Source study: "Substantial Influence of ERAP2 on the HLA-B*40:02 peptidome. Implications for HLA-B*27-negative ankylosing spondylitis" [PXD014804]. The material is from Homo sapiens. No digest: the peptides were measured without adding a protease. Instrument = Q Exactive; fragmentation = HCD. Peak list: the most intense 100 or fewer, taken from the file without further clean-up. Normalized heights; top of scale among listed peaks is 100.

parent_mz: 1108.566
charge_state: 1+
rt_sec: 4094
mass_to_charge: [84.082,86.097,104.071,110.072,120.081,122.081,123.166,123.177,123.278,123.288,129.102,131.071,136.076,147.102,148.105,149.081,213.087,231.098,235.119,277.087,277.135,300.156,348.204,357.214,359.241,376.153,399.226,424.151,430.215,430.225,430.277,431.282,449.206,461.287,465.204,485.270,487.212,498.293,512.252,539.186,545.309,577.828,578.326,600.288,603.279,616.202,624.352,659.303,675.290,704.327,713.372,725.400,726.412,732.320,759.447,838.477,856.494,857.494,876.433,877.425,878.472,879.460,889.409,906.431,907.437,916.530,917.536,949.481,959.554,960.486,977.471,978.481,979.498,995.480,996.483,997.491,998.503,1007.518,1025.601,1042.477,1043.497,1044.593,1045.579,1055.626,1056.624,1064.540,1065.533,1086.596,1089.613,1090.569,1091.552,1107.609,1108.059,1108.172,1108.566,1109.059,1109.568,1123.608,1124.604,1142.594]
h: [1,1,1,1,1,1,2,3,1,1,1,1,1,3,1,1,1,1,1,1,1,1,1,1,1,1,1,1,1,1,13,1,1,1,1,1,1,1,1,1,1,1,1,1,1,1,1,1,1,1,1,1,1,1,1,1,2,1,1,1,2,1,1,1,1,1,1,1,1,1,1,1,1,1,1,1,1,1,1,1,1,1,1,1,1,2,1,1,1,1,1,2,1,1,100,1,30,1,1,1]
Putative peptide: TEFSVDARAL
Confidence: confident
Alternatives: -
Modifications: none; Molecular formula: C48H77N13O17; Calculated monoisotopic mass: 1107.5560 Da; Bonds covered: 8 of 9; Protein's organism: Homo sapiens; Precursor neutral mass: 1107.559 Da
Fragment ions: parent (1108.566), parent isotope (1109.568), y4 (430.277), y8 (878.472), b8 (906.431), parent-H2O (1090.569), y4 isotope (431.282), b9 (977.471), parent-NH3 (1091.552), b9 isotope (978.481), immonium L/I (86.097), y5 (545.309), immonium F (120.081), y3 (359.241), a9 (949.481), b8 isotope (907.437), b7-H2O (732.320), b8-NH3 (889.409), FSVD internal (449.206), b4 (465.204), b2 (231.098), y9 (1007.518)